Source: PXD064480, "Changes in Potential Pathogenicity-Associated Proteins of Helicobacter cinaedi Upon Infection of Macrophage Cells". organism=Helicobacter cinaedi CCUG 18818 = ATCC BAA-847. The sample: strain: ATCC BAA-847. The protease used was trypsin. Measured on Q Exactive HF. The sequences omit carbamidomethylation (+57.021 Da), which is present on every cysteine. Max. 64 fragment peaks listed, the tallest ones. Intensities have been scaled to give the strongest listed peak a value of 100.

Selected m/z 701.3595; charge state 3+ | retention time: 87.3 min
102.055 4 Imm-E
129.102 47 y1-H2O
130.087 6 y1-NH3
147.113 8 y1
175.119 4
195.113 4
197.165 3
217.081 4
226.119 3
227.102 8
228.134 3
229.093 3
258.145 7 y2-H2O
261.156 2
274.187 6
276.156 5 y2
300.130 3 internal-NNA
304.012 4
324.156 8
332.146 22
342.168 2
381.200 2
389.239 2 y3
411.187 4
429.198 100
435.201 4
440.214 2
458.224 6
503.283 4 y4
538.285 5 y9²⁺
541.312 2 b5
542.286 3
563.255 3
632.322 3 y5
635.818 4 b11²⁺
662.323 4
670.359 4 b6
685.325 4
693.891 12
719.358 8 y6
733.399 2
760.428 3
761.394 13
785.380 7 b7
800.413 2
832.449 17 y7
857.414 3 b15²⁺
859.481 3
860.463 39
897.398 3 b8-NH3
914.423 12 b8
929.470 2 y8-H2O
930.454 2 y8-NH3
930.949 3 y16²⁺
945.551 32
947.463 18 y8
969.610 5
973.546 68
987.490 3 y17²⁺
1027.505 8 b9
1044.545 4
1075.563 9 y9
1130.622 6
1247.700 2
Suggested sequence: KLNNAEDEIKDLSENLEK, 0.99
Mods: none | Molecular formula: C88H148N24O35 | Mass error: +1.3 ppm | Matched intensity: 33% | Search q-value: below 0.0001 | Protein match: Colicin V production protein (cvpA, A0AAI8MN90) | Protein positions: 175-192 | Order taken from the database: N3-A5
Probable co-eluting peptide: NRYEVVVLPPES, 2+, precursor 701.37. Ions: 332.146 = y3 | 429.198 = y4 | 542.286 = y5 | 563.255 = b4 | 662.323 = b5 | 761.394 = b6 | 860.463 = b7 | 973.546 = b8